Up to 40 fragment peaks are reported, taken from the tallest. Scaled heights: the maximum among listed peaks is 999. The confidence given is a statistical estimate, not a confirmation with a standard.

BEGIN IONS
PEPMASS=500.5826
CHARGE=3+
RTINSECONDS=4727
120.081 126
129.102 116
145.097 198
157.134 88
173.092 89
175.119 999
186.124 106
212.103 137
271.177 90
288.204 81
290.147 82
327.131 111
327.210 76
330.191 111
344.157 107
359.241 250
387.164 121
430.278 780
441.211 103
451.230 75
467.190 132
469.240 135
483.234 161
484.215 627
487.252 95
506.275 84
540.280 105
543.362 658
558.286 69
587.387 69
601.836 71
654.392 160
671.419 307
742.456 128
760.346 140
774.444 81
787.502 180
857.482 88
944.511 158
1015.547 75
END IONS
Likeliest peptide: IAEHEM[Oxidation]PGLMSLR (high)
Precursor mass error: -0.8 ppm | Backbone bonds with an ion: 4 of 12 | Species: Mycobacterium tuberculosis
Annotation: 175.12: y1; 288.20: y2; 506.28: y4; 451.23: b4; 271.18: y2-NH3; 157.13: a2
Likely also present: TAGGSLASDAQLAALR [z=3] - 173.09: b2; 359.24: y3; 430.28: y4; 487.25: b6; 543.36: y5; 558.29: b7; 671.42: y6; 742.46: y7; 760.35: b9; 857.48: y8; 944.51: y9; 1015.55: y10

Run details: The sample was obtained from Mycobacterium tuberculosis H37Rv. Enzyme: trypsin. What were the spectra measured on? Orbitrap Eclipse.